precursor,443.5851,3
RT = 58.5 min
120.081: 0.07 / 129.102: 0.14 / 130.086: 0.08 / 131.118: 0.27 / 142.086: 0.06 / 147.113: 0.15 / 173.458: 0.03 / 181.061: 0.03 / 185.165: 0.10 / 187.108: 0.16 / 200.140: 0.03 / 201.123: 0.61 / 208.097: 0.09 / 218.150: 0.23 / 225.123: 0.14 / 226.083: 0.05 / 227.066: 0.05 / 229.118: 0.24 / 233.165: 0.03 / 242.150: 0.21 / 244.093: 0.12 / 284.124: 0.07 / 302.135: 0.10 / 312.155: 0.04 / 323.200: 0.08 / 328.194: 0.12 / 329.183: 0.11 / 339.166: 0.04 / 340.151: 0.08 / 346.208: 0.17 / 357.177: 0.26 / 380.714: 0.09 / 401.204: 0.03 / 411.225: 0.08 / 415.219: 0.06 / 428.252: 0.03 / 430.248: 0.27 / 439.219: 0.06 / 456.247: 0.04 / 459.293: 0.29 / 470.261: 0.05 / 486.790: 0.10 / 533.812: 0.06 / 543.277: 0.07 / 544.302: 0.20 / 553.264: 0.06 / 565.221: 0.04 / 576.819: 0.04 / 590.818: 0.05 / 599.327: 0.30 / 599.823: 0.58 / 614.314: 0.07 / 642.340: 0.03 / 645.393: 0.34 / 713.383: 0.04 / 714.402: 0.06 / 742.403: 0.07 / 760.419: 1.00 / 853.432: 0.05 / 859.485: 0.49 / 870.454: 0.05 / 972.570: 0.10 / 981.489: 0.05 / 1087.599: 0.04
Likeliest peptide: LQDLVDK(cm)LQAK (likely, 75%)
Annotation: y1 147.11 | y2 218.15 | y3 346.21 | y4 459.29 | y5 645.39 | y5++ 323.20 | y6 760.42 | y6++ 380.71 | y7 859.49 | y7++ 430.25 | y8 972.57 | y8++ 486.79 | y9 1087.60 | y9++ 544.30 | b2 242.15 | b3 357.18 | b4 470.26 | b7 870.45 | y1-H2O 129.10 | y1-NH3 130.09 | y2-H2O 200.14 | y2-NH3 201.12 | y6-H2O 742.40 | y10-H2O++ 599.33 | y10-NH3++ 599.82 | b2-NH3 225.12 | b3-H2O 339.17 | b3-NH3 340.15 | b7-NH3 853.43 | a3 329.18 | int. DL 229.12 | int. QD 244.09 | int. DK(cm) 302.14 | int. VDK(cm) 401.20 | int. DK(cm)L 415.22 | int. K(cm)LQ 428.25 | int. QDLV 456.25 | int. DK(cm)LQ 543.28

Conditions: Species: Sus scrofa. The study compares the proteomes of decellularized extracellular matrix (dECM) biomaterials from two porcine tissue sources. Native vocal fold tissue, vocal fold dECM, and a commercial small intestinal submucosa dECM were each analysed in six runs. Vocal fold dECM made by NaCl lysis, nuclease and isopropanol washes, then cryomilling. Lysates run as a single stacking gel band, reduced with DTT, alkylated with iodoacetic acid, trypsin digested. Nano-LC C18 3 h gradient, Orbitrap Fusion, HCD top speed. Digestion: trypsin. Spectra were acquired on Orbitrap Fusion.